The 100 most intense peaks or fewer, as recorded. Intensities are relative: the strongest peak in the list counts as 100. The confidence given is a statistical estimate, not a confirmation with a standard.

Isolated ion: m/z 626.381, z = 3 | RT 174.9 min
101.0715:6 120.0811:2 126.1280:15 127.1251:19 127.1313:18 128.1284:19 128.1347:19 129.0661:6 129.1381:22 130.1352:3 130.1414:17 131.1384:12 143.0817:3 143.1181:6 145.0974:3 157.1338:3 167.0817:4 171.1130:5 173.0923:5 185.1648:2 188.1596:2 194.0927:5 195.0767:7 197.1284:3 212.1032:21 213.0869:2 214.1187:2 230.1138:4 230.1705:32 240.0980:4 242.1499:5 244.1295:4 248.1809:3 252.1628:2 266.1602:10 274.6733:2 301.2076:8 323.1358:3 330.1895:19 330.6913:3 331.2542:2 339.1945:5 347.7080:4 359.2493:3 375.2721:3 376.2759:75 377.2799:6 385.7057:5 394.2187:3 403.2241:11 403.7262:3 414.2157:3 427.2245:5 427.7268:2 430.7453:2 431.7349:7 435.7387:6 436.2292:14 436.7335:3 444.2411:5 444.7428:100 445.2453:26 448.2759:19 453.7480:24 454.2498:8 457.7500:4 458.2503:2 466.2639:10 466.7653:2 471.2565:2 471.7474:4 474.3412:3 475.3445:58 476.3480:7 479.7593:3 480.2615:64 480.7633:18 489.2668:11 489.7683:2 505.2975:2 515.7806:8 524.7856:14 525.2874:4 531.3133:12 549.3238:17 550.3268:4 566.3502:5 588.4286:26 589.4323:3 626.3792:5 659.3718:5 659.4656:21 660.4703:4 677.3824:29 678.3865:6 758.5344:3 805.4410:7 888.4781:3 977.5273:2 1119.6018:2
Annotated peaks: 376.2759 -> y1+; 475.3445 -> y2+; 588.4286 -> y3+; 659.4656 -> y4+; 758.5344 -> y5+; 301.2076 -> b1+; 448.2759 -> b2+; 549.3238 -> b3+; 677.3824 -> b4+; 805.4410 -> b5+; 977.5273 -> b7+; 1119.6018 -> b9+; 359.2493 -> y1-NH3+; 531.3133 -> b3-H2O+; 659.3718 -> b4-H2O+; 888.4781 -> b6-H2O+; 626.3792 -> precursor+++; 214.1187 -> AAA internal; 242.1499 -> AAV internal; 244.1295 -> TAA internal; 101.0715 -> Imm-Q; 120.0811 -> Imm-F; 230.1705 -> cleaved tag; 126.1280 -> reporter; 127.1251 -> reporter; 127.1313 -> reporter; 128.1284 -> reporter; 128.1347 -> reporter; 129.1381 -> reporter; 130.1352 -> reporter; 130.1414 -> reporter; 131.1384 -> reporter; 377.2799 -> y1+ isotope; 476.3480 -> y2+ isotope; 550.3268 -> b3+ isotope; 589.4323 -> y3+ isotope; 660.4703 -> y4+ isotope; 678.3865 -> b4+ isotope
Interpretation: (tmt)-AFTQQTAAAVALVK(tmt) 99%
PTMs: a TMT 6/10/11-plex tag on the N-terminus and a TMT 6/10/11-plex tag on K14; Calculated monoisotopic mass: 1876.1188 Da; Bond coverage: 11 of 13; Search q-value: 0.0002; Observed mass: 1876.121 Da

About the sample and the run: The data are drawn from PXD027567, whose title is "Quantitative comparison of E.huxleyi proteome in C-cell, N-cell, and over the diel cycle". Origin (species): Emiliania huxleyi. Protease for the digest: trypsin. Tandem mass spectra were obtained on Q Exactive HF by means of HCD fragmentation.